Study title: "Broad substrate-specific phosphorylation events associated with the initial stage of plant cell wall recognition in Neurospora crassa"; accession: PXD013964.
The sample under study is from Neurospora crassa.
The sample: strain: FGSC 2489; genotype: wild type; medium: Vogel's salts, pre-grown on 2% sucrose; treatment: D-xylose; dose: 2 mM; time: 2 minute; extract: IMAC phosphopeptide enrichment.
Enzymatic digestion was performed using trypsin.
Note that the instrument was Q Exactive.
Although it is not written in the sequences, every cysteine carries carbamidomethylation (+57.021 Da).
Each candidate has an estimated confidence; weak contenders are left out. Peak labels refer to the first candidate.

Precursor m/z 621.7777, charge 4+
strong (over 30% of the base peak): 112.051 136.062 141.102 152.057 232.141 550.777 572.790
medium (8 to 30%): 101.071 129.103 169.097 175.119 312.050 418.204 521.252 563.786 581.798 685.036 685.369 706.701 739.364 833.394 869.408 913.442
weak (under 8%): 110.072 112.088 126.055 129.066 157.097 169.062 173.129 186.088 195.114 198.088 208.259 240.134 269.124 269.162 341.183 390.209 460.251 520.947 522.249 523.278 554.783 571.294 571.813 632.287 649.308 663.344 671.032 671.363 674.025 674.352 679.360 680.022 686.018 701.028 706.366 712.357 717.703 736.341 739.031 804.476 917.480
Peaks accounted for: 175.119 (y1 +R), 390.209 (y3 +QS), 521.252 (y4 +M), 649.308 (y5 +Q), 736.341 (y6 +S), 833.394 (y7 +P), 186.088 (b2 +GQ), 632.287 (y5-NH3), 169.062 (b2-NH3), 269.124 (b3-H3PO4), 869.408 (b16-H3PO4^2), 101.071 (immonium Q), 110.072 (immonium H), 112.088 (immonium R-NH3)
Possible identities: {"GQT(+79.97)LEGQHQHQQQAPSQMQSR": 0.90}
Mods: phosphorylation on T3; Molecular formula: C96H155N36O38PS; Cleavages seen: 7 of 20; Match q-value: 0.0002; Neutral mass: 2483.082 Da; Residues whose order the peaks leave open: G1-Q2, T3-A14, Q19-S20